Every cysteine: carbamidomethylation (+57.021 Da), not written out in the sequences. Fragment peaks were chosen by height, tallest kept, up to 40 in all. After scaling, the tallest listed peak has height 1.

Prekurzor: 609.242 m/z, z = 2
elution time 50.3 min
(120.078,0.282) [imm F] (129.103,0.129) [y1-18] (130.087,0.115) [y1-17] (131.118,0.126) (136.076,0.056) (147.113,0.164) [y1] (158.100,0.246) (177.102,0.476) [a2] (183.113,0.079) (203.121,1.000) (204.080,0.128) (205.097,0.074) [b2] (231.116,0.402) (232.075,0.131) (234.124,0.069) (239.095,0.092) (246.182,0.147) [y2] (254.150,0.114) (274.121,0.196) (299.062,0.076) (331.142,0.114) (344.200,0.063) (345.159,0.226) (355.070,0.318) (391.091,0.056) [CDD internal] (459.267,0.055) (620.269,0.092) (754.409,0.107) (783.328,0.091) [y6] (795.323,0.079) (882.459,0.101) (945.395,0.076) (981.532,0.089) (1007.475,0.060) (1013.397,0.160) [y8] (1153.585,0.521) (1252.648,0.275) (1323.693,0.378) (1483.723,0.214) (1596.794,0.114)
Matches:
* GFDDFCDDVK 90%
Chemical formula: C52H72N12O20S
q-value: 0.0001
Protein match: Erythrocyte binding antigen-181 (PF3D7_0102500, Q8I2B4)
Protein positions: 201-210
Organism: Plasmodium falciparum
Order not fixed by the main ion series: G1-F2, F5-D8
Likely also present: MVLCAVGDVQHEEIVK, 3+, precursor 609.64. Ions: b2 = 231.116; b3 = 344.200; y6 = 754.409; y8 = 981.532; y10 = 1153.585; y11 = 1252.648; y12 = 1323.693; y13 = 1483.723

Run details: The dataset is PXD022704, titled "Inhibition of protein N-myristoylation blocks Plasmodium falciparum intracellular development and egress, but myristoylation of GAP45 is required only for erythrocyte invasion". Sample origin: Plasmodium falciparum 3D7. Recorded for this sample: strain: 3D7; material: schizont-stage parasites (saponin-lysed infected erythrocytes); treatment: vehicle (DMSO); time: 11 hours labelling, 34 to 45 hours post-invasion; medium: RPMI 1640 with Albumax II; extract: YnMyr-labelled proteins, neutravidin enriched. Proteins were digested with trypsin. Acquisition was done on Q Exactive.